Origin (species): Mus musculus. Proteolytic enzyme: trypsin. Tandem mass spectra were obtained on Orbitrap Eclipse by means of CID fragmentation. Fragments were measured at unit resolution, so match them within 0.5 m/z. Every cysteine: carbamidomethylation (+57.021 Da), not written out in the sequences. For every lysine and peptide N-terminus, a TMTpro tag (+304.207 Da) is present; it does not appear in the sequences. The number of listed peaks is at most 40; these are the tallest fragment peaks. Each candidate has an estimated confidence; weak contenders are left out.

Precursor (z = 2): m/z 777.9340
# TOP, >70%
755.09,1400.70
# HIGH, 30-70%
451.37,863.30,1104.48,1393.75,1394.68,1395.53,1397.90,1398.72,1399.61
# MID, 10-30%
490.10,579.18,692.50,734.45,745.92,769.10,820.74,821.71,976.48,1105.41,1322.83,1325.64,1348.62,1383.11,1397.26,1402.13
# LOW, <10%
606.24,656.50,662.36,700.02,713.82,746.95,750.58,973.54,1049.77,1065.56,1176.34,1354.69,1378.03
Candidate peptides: {"GQS[Formyl]EEIQK": "90%"}
Mods: formylation on S3
Formula: C54[13C]14H113N13[15N]4O23
Theoretical neutral mass: 1553.8546 Da
Precursor mass error: -0.8 ppm
Intensity explained: 27%
Bonds covered: 5 of 7
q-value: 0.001
Protein match: Large ribosomal subunit protein eL24 (Rpl24, Q8BP67)
Residues: 62-69
Species: Mus musculus
Neutral mass: 1553.853 Da
Stretches of unproven order: G1-Q2, S3-E4
Assignments: 451.37 y1+; 490.10 b2+; 579.18 y2+; 692.50 y3+; 734.45 b4+; 769.10 precursor-H2O++; 863.30 b5+; 976.48 b6+; 1065.56 y6+; 1104.48 b7+; 1105.41 b7+ iso1; 1176.34 y7-NH3+